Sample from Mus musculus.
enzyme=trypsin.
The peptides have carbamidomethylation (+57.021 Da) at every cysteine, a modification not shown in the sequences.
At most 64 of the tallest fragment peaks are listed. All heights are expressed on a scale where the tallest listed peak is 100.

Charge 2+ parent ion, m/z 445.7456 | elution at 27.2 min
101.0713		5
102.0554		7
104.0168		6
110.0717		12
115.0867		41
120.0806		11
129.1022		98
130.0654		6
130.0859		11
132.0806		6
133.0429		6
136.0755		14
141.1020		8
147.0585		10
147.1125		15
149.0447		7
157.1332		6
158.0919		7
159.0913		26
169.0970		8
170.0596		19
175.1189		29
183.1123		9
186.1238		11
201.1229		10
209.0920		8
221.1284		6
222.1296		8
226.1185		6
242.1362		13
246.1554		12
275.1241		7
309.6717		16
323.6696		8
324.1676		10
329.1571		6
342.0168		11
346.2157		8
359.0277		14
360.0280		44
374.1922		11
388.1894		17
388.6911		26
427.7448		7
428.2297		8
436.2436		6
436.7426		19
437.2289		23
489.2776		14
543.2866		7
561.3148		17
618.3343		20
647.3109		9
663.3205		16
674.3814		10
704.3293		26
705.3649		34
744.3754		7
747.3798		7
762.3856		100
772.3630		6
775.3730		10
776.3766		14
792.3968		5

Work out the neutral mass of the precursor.
It is 889.477 Da, since (m/z − 1.00728) × 2 gives that value.

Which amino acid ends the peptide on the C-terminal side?
Arginine, symbol R.

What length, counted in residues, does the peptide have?
9 residues long.

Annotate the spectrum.
| m/z | ion |
|---|---|
| 175.1189 | y1 +R |
| 561.3148 | y5 |
| 618.3343 | y6 +G |
| 309.6717 | y6(2+) |
| 705.3649 | y7 +S |
| 762.3856 | y8 +G |
| 186.1238 | b2 +KG |
| 158.0919 | y1-17 |
| 744.3754 | y8-18 |
| 169.0970 | b2-17 |
| 436.7426 | precursor-18(2+) |
| 437.2289 | precursor-17(2+) |
| 226.1185 | internal-GPA |
| 120.0806 | immonium F |

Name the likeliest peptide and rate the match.
* KGSGPAAFR (confidence 0.99)

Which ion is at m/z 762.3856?
The ion y8 gives the peak at m/z 762.3856; it corresponds to the last 8 residues (GSGPAAFR), charge 1+.

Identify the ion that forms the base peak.
That's y8 at m/z 762.3856, in other words the last 8 residues (GSGPAAFR), charge 1+.

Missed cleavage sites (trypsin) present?
The missed-cleavage count is 1, with no cut after K1.

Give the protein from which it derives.
Mannosyl-oligosaccharide 1,2-alpha-mannosidase IA (Man1a1, P45700), residues 31 to 39; it is shared, with other genes numbering 1.